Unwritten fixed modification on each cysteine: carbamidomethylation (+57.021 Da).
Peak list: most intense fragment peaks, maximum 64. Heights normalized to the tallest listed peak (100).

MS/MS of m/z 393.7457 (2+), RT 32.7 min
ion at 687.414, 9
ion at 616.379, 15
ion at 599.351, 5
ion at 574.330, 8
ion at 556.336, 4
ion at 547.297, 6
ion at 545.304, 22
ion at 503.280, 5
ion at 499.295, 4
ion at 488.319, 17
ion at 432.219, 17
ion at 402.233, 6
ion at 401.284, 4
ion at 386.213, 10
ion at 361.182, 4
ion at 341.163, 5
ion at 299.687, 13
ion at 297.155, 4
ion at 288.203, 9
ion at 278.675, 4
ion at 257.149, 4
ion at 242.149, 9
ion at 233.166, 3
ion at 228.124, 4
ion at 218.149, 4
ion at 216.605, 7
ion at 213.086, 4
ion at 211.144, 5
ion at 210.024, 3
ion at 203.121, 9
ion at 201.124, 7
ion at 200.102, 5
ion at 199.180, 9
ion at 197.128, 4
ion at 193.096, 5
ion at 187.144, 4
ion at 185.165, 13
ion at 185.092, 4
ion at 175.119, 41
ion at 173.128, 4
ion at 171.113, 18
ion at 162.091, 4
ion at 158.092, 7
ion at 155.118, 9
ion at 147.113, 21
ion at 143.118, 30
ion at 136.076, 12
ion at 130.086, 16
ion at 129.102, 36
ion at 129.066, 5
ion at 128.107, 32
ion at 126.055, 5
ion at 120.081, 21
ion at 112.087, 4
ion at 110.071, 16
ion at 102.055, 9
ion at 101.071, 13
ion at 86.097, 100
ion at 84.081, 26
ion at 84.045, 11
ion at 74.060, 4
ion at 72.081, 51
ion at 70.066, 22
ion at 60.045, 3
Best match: VAQSILR 0.99
Calculated monoisotopic mass: 785.4759 Da
Precursor mass error: +1.2 ppm
Explained intensity: 46%
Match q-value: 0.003
Taxon: Mus musculus
Residues the ladder does not order: none
Explained peaks:
86.10	imm. L/I
72.08	imm. V
175.12	y1
143.12	a2
171.11	b2
488.32	y4
616.38	y5
101.07	imm. Q
299.69	y5-H2O++
84.05	imm. Q-NH3
687.41	y6
288.20	y2
201.12	int SI
158.09	y1-NH3
200.10	int AQ
599.35	y5-NH3
112.09	imm. R-NH3
173.13	int SI-CO
401.28	y3
60.05	imm. S

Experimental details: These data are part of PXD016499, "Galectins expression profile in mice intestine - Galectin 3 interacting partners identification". The biological material was derived from Mus musculus. Conditions of this sample: strain: C57BL/6; material: jejunum enterocytes. Cleavage enzyme: trypsin. For these spectra the fragmentation method was HCD.